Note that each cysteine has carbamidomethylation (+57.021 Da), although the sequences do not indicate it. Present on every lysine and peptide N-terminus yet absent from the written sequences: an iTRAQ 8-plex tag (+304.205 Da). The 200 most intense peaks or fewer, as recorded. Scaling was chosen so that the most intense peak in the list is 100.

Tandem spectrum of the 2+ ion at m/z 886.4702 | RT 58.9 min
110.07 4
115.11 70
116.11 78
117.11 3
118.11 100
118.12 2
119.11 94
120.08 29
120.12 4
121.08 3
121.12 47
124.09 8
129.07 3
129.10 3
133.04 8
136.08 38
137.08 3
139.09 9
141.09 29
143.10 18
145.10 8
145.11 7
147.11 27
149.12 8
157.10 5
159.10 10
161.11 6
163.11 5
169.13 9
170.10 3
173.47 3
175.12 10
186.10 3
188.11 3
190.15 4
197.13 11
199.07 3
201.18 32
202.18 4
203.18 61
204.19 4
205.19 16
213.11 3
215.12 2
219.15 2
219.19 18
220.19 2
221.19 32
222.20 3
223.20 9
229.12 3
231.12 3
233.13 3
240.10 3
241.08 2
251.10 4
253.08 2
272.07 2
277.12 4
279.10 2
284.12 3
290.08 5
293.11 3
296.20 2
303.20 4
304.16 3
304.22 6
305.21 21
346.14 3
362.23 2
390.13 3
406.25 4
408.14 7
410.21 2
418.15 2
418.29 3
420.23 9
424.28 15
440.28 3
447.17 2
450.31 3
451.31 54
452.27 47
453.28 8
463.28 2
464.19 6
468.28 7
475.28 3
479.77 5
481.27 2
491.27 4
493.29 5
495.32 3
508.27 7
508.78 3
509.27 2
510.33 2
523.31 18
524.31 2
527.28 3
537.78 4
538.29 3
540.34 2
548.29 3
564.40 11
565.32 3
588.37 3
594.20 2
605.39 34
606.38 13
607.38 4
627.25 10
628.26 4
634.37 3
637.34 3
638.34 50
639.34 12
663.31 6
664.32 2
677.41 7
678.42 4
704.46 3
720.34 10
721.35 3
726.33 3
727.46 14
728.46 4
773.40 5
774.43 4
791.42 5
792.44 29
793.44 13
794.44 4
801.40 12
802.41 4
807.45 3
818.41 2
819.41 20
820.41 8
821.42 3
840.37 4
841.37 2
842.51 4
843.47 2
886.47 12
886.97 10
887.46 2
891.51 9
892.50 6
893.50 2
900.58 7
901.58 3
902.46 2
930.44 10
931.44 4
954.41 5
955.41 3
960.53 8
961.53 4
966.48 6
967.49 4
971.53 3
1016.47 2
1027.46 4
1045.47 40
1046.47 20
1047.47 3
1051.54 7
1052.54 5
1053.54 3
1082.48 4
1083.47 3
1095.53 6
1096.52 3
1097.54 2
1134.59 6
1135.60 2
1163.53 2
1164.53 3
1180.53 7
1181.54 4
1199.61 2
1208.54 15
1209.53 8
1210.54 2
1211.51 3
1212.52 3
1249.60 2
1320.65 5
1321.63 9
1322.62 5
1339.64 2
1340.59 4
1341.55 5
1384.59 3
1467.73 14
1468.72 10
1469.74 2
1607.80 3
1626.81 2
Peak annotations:
ion	m/z
y_1 +K	451.31
y_2 +I	564.40
y_3 +Y	727.46
y_5 +ED	971.53
y_6 +Y	1134.59
y_7 +D	1249.60
y_8 +A	1320.65
b_1 +F	452.27
b_2 +A	523.31
b_3 +D	638.34
b_4 +Y	801.40
b_5 +E	930.44
b_6 +D	1045.47
b_7 +Y	1208.54
b_8 +I	1321.63
b_6-H2O	1027.46
a_1	424.28
a_2	495.32
a_4	773.40
a_7	1180.53
prec^2	886.47
internal-DYE-H2O	390.13
internal-DYE	408.14
imm. Y	136.08
reporter ion	115.11
reporter ion	116.11
reporter ion	117.11
reporter ion	118.11
reporter ion	118.12
reporter ion	119.11
reporter ion	120.12
reporter ion	121.12
imm. Y M+1	137.08
b_1 M+1	453.28
b_2 M+1	524.31
b_3 M+1	639.34
y_3 M+1	728.46
b_4 M+1	802.41
prec^2 M+1	886.97
prec^2 M+2	887.46
b_5 M+1	931.44
b_6 M+1	1046.47
b_6 M+2	1047.47
y_6 M+1	1135.60
a_7 M+1	1181.54
b_7 M+1	1209.53
b_7 M+2	1210.54
Leading candidate: FADYEDYIK
ID confidence: 99%
Alternatives: none in contention
Elemental formula: C69[13C]14H122N16[15N]2O24
Monoisotopic mass: 1770.9290 Da
Error: -1.8 ppm
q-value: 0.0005
Precursor neutral mass: 1770.926 Da
Order not fixed by the main ion series: none

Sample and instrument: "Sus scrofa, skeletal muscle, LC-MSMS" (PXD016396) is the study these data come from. The sample is from Sus scrofa domesticus. Conditions of this sample: run type: fraction series; strain: Duroc x Landrace x Large White crossbred; material: longissimus dorsi skeletal muscle; multiplexed diets: control (1.31% lysine), lysine deficiency (0.83% lysine), lysine rescue, pooled reference; fraction: 10. Enzymatic digestion was performed using trypsin. The instrument was Orbitrap Fusion, and the fragmentation method was HCD.